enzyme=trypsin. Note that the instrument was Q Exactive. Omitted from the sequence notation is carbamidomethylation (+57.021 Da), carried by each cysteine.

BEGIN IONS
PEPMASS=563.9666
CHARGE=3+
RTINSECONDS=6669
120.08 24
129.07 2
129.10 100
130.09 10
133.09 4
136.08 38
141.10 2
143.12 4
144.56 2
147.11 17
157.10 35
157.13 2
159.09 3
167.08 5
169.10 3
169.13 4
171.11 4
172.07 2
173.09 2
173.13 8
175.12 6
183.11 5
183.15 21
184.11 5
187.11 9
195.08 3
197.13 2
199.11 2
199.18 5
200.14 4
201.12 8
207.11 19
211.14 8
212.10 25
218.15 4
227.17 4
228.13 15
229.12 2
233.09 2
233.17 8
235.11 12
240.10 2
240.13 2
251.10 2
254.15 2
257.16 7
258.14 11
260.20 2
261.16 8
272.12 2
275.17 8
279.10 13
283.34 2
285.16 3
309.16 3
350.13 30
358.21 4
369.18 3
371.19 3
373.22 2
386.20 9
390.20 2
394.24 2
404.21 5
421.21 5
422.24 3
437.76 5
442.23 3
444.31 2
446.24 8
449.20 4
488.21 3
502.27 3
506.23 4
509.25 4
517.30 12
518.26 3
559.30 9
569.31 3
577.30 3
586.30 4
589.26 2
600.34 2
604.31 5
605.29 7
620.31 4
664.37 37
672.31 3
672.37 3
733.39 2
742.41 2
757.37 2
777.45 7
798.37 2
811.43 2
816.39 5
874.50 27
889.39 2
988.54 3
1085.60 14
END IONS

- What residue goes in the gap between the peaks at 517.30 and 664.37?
  The peaks are 147.07 apart, matching phenylalanine (F) with residue mass 147.07.

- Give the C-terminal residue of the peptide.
  K (lysine).

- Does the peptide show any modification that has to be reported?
  No, nothing to report.

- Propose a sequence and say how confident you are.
  GVAYDVPNPIFLEQK [99%]

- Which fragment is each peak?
  120.08 -> imm(F) | 129.10 -> a2 | 130.09 -> y1-NH3 | 136.08 -> imm(Y) | 143.12 -> internal VA-CO | 147.11 -> y1 | 157.10 -> b2 | 169.13 -> internal VP-CO | 171.11 -> internal VA | 183.15 -> internal PI-CO | 184.11 -> internal PN-CO | 197.13 -> internal VP | 200.14 -> a3 | 207.11 -> internal AY-CO | 211.14 -> internal PI | 212.10 -> internal PN | 228.13 -> b3 | 233.17 -> internal IF-CO | 235.11 -> internal AY | 251.10 -> internal YD-CO | 257.16 -> y2-H2O | 258.14 -> y2-NH3 | 261.16 -> internal IF | 275.17 -> y2 | 279.10 -> internal YD | 309.16 -> internal PNP | 350.13 -> internal AYD | 358.21 -> internal PIF | 371.19 -> internal LEQ | 386.20 -> y3-H2O | 390.20 -> internal FLE | 404.21 -> y3 | 422.24 -> internal PNPI | 437.76 -> y7 2+ | 449.20 -> internal VAYD | 488.21 -> b5-H2O | 506.23 -> b5 | 517.30 -> y4 | 518.26 -> internal FLEQ | 569.31 -> internal PNPIF | 577.30 -> a6 | 600.34 -> internal PIFLE | 605.29 -> b6 | 664.37 -> y5 | 777.45 -> y6 | 798.37 -> b8-H2O | 816.39 -> b8 | 874.50 -> y7 | 988.54 -> y8 | 1085.60 -> y9